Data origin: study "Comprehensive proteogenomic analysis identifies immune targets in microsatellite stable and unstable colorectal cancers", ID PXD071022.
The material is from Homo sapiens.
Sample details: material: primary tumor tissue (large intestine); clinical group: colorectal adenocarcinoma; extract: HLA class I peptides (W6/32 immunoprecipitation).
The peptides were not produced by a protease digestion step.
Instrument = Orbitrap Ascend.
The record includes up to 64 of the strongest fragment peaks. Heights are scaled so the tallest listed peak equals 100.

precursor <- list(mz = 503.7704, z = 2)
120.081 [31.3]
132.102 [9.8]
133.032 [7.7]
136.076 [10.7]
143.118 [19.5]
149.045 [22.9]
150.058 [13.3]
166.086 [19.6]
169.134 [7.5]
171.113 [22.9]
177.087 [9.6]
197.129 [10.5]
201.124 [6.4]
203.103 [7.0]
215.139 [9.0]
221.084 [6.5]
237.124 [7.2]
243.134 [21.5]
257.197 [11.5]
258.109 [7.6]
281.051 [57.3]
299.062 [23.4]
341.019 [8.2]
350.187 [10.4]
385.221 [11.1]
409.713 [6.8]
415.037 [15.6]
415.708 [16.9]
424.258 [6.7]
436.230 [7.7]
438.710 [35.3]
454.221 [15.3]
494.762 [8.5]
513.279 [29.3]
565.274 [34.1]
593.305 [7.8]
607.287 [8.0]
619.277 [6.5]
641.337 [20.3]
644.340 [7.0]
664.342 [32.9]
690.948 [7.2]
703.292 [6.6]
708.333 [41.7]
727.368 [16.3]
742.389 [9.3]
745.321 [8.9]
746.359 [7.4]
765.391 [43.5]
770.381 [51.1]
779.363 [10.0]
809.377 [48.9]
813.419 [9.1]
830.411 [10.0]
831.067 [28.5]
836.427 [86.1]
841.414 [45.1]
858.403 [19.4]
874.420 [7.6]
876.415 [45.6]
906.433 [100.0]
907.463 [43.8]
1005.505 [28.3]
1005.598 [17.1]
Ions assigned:
120.08	immonium F
143.12	a2
166.09	y1
171.11	b2
409.71	y7-H2O++
424.26	b5-H2O
436.23	y3
494.76	parent-H2O++
565.27	y4
664.34	y5
765.39	y6
836.43	y7
907.46	y8
Call: VAATVENRF
Confidence: confident, 99%
Modified residues: none | Elemental formula: C44H71N13O14 | Theoretical neutral mass: 1005.5243 Da | Precursor error: +1.9 ppm | Cleavages seen: 7 of 8 | Measured neutral mass: 1005.526 Da | Stretches of unproven order: N7-R8
Apparently also in the isolation window: VPTDEARAF (2+, m/z 503.25): b2 197.13, y2 237.12, y5 593.31, y6 708.33, y7 809.38, y8 906.43